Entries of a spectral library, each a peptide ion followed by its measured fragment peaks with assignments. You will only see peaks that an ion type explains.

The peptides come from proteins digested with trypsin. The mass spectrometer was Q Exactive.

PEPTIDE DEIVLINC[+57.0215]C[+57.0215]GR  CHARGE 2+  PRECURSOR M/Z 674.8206
245.076, 100 b(2)
892.409, 72 y(7)
358.160, 66 b(3)
991.487, 58 y(8)
779.323, 51 y(6)
666.240, 49 y(5)
175.118, 35 y(1)
217.081, 27 a(2)
457.226, 20 b(4)
1104.559, 9 y(9)
552.207, 8 y(4)
330.163, 7 a(3)
617.301, 4 y(10)(2+)
Estimated confidence: 0.99